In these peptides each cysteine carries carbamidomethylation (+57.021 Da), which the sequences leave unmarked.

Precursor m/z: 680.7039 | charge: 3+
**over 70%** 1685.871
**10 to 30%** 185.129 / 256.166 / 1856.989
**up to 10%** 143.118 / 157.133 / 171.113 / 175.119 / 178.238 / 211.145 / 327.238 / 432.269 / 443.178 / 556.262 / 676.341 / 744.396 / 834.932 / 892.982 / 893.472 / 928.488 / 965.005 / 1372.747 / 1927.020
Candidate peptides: {"LAAVPTDELLLLDEDTRR": "99%"}
PTMs: none
Theoretical neutral mass: 2039.0899 Da
Precursor mass error: -0.0 ppm
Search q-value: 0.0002
Protein's organism: Trichoplusia ni
Measured neutral mass: 2039.090 Da
Fragment annotation: 1685.87 y14+, 256.17 b3+, 185.13 b2+, 928.49 y16++, 1927.02 y17+, 1372.75 y11+, 157.13 a2+, 676.34 y5+, 834.93 y14-NH3++, 556.26 internal-PTDEL, 892.98 y15++, 175.12 y1+, 443.18 internal-PTDE, 744.40 y12++, 143.12 internal-AV-CO, 171.11 internal-AV, 432.27 y3+

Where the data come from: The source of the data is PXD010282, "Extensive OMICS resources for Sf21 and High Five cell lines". Species in the dataset: Spodoptera frugiperda and Trichoplusia ni. Cleaved with trypsin. These are deconvoluted peaks, so an ion of higher charge, the precursor included, can appear at its 1+ m/z.